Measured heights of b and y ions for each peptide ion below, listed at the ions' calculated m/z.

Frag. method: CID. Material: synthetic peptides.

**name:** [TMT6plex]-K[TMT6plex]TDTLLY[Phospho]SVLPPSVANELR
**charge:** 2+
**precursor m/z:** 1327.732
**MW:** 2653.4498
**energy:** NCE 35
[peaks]
(531.289, 10) "y4"
(587.428, 40) "b1"
(602.326, 30) "y5"
(688.476, 20) "b2"
(701.394, 10) "y6"
(788.426, 30) "y7"
(803.503, 230) "b3"
(885.479, 40) "y8"
(904.550, 30) "b4"
(982.532, 1000) "y9"
(983.998, 360) "y17++"
(1017.634, 50) "b5"
(1095.616, 120) "y10"
(1130.719, 60) "b6"
(1184.134, 10) "b17++"
(1194.684, 40) "y11"
(1240.676, 30) "b18++"
(1281.716, 110) "y12"
(1373.748, 30) "b7"
(1460.780, 20) "b8"
(1524.746, 30) "y13"
(1559.849, 70) "b9"
(1637.830, 30) "y14"
(1672.933, 540) "b10"
(1750.914, 20) "y15"
(1851.962, 120) "y16"

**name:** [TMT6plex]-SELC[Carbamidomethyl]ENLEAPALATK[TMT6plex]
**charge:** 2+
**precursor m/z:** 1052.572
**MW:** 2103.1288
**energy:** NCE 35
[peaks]
(317.202, 20) "b1"
(376.276, 120) "y1"
(446.245, 160) "b2"
(477.323, 170) "y2"
(548.361, 240) "y3"
(559.329, 120) "b3"
(661.445, 100) "y4"
(719.360, 130) "b4"
(732.482, 60) "y5"
(829.534, 1000) "y6"
(848.402, 230) "b5"
(900.572, 610) "y7"
(962.445, 360) "b6"
(1029.614, 300) "y8"
(1075.529, 240) "b7"
(1142.698, 140) "y9"
(1204.572, 650) "b8"
(1256.741, 190) "y10"
(1275.609, 760) "b9"
(1372.662, 20) "b10"
(1385.784, 60) "y11"
(1443.699, 70) "b11"
(1545.814, 130) "y12"
(1556.783, 110) "b12"
(1627.820, 70) "b13"
(1658.898, 50) "y13"
(1728.868, 40) "b14"
(1787.941, 20) "y14"

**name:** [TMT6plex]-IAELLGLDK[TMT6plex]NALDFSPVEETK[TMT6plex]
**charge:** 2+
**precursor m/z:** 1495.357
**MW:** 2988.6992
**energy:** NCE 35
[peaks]
(477.323, 80) "y2"
(543.334, 120) "b3"
(606.366, 80) "y3"
(656.418, 90) "b4"
(735.409, 80) "y4"
(763.471, 10) "b10++"
(769.502, 130) "b5"
(826.524, 60) "b6"
(834.477, 20) "y5"
(913.045, 60) "b13++"
(931.530, 340) "y6"
(939.608, 150) "b7"
(968.543, 220) "y13++"
(1018.562, 180) "y7"
(1026.057, 20) "y14++"
(1030.096, 40) "b15++"
(1054.635, 500) "b8"
(1082.599, 40) "y15++"
(1111.109, 90) "y16++"
(1128.156, 50) "b17++"
(1165.630, 1000) "y8"
(1167.651, 40) "y17++"
(1192.677, 30) "b18++"
(1224.193, 100) "y18++"
(1257.199, 140) "b19++"
(1280.657, 230) "y9"
(1288.715, 30) "y19++"
(1307.723, 50) "b20++"
(1324.233, 230) "y20++"
(1393.741, 120) "y10"
(1411.892, 160) "b9"
(1464.778, 220) "y11"
(1525.935, 170) "b10"
(1578.821, 150) "y12"
(1596.973, 140) "b11"
(1710.057, 190) "b12"
(1825.083, 1000) "b13"
(1936.079, 640) "y13"
(1972.152, 180) "b14"

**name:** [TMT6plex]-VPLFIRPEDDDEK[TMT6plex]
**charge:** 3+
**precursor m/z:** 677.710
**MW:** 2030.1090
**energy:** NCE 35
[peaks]
(329.239, 180) "b1"
(376.276, 90) "y1"
(478.318, 110) "b6++"
(490.225, 10) "y6++"
(505.318, 210) "y2"
(526.845, 10) "b7++"
(538.751, 30) "y7++"
(539.375, 40) "b3"
(591.366, 80) "b8++"
(616.801, 40) "y8++"
(620.345, 150) "y3"
(648.879, 180) "b9++"
(686.444, 50) "b4"
(706.393, 240) "b10++"
(735.372, 150) "y4"
(746.878, 30) "y10++"
(763.906, 350) "b11++"
(799.528, 40) "b5"
(803.420, 30) "y11++"
(828.428, 60) "b12++"
(850.399, 60) "y5"
(851.946, 1000) "y12++"
(979.442, 20) "y6"
(1076.495, 80) "y7"

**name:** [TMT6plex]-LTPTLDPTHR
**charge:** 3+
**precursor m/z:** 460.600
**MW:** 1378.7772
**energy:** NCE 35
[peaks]
(175.119, 10) "y1"
(255.643, 40) "y4++"
(313.156, 10) "y5++"
(369.698, 30) "y6++"
(444.302, 1000) "b2"
(510.278, 60) "y4"
(519.272, 10) "y9++"
(603.340, 30) "b9++"
(625.305, 30) "y5"
(642.402, 30) "b4"
(870.513, 10) "b6"

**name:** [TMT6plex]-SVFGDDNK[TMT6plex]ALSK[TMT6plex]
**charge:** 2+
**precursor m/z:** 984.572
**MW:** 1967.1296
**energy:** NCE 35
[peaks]
(317.202, 80) "b1"
(376.276, 120) "y1"
(416.271, 150) "b2"
(463.308, 190) "y2"
(559.869, 620) "y6++"
(563.339, 130) "b3"
(576.392, 130) "y3"
(617.382, 540) "y7++"
(620.361, 60) "b4"
(647.429, 210) "y4"
(661.361, 60) "b8++"
(674.895, 50) "y8++"
(696.880, 90) "b9++"
(703.406, 100) "y9++"
(735.387, 730) "b5"
(753.422, 100) "b10++"
(776.940, 210) "y10++"
(796.938, 100) "b11++"
(826.475, 120) "y11++"
(850.414, 960) "b6"
(964.457, 100) "b7"
(1004.687, 110) "y5"
(1118.730, 1000) "y6"
(1233.757, 660) "y7"
(1321.715, 150) "b8"
(1348.784, 80) "y8"
(1392.752, 140) "b9"
(1405.805, 210) "y9"
(1505.836, 180) "b10"
(1552.874, 190) "y10"
(1592.868, 90) "b11"
(1651.942, 60) "y11"

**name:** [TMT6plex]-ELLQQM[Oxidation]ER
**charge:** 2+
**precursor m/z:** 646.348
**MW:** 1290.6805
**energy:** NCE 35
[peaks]
(304.162, 100) "y2"
(359.213, 610) "b1"
(451.197, 110) "y3"
(472.297, 540) "b2"
(579.255, 550) "y4"
(585.381, 1000) "b3"
(707.314, 280) "y5"
(713.440, 620) "b4"
(820.398, 360) "y6"
(841.498, 510) "b5"
(933.482, 570) "y7"
(988.534, 210) "b6"
(1117.576, 490) "b7"